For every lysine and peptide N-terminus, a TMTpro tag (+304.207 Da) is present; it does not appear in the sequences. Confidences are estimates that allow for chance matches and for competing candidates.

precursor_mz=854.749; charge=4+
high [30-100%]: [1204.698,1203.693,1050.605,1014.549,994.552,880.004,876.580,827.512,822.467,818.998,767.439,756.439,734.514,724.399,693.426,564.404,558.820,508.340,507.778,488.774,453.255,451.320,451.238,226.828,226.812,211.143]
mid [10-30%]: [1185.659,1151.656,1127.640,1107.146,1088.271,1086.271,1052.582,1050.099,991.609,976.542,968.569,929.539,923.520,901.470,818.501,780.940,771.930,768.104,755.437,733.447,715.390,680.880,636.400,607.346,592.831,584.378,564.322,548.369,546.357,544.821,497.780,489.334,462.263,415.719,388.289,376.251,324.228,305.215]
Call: ALGFETAPILYGGSVKPDN(+0.98)AAGLIK, probability 98%
Chemical formula: C139[13C]21H258N30[15N]6O44
Cleavages seen: 17 of 24
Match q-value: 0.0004
Organism: Bdellovibrio bacteriovorus
Precursor neutral mass: 3414.967 Da
Residues whose order the peaks leave open: P8-I9, G12-V15, P17-D18, G22-L23
Identified fragments: y1 at 451.320, y2 at 564.404, y4 at 734.514, y6 at 876.580, y7 at 991.609, y9 at 1203.693, y10++ at 818.501, y14++ at 968.569, y15++ at 1050.099, y23+++ at 976.542, b1 at 376.251, b2 at 489.334, b3 at 546.357, b4 at 693.426, b5 at 822.467, b6 at 923.520, b7 at 994.552, b9 at 1204.698, b16++ at 1107.146, y8-H2O++ at 544.821, int(PIL) at 324.228, cleaved tag at 305.215, y10++ isotope at 818.998, y15++ isotope at 1050.605

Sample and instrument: The proteins underwent trypsin digestion. Spectra were acquired on Orbitrap Fusion Lumos.